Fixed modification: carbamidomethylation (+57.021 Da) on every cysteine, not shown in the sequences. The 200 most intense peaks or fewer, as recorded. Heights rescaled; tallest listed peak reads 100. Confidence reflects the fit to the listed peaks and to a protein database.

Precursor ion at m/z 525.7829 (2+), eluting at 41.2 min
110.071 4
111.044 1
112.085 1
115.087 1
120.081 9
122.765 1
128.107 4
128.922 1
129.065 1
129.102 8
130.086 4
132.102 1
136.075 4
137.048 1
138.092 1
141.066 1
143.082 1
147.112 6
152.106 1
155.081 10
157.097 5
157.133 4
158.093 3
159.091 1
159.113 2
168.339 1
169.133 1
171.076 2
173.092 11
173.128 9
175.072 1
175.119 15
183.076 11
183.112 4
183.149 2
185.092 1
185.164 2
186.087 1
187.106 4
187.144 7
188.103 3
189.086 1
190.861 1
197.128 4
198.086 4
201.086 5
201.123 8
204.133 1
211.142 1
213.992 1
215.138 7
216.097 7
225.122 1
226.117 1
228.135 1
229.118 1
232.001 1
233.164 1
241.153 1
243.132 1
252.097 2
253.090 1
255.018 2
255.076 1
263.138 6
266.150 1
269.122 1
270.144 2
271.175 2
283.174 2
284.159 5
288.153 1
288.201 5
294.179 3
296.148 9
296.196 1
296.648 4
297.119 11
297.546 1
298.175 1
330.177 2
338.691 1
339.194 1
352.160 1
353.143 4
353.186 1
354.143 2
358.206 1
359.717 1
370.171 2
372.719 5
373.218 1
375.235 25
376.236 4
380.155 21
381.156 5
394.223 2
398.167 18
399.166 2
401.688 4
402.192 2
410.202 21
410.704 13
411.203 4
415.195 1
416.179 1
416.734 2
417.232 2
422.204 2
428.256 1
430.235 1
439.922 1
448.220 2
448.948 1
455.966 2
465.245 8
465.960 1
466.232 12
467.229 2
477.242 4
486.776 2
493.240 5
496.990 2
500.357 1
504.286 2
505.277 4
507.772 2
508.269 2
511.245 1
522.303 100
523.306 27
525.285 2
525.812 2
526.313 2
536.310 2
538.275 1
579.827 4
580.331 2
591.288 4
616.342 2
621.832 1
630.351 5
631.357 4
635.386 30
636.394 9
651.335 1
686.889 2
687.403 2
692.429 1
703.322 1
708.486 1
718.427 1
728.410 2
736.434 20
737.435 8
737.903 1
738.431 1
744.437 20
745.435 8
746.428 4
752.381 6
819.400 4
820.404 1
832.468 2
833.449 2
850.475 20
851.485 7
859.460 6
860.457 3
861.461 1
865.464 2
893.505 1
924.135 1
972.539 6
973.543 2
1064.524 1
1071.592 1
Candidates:
1. Q(deam)ANTIFSLR	secure, 99%
Formula: C46H75N13O15 | From protein: Caspase recruitment domain-containing protein 9 (CARD9, Q9H257) | Position in protein: 297-305 | Taxon: Homo sapiens
Peaks accounted for:
y1 175.119
y2 288.201
y3 375.235
y4 522.303
y5 635.386
y6 736.434
y7 850.475
b2 201.086
b4 416.179
y1-17 158.093
y2-17 271.175
y3-17 358.206
y4-17 505.277
y6-18 718.427
y6-18^2 359.717
y7-18 832.468
y7-17 833.449
y7-18^2 416.734
b2-18 183.076
b3-18 297.119
b4-18 398.167
b5-18 511.245
a2 173.092
int SL-28 173.128
int SL-18 183.112
int AN 186.087
int TI-28 187.144
int NT-28 188.103
int TI-18 197.128
int NT-18 198.086
int SL 201.123
int TI 215.138
int NT 216.097
immonium R-17 112.085
immonium F 120.081
y3 13C 376.236
b4-18 13C 399.166
y4 13C 523.306
y5 13C 636.394
y6 13C 737.435
y6 13C2 738.431
y7 13C 851.485

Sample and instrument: Organism: Homo sapiens. Ions fragmented via HCD.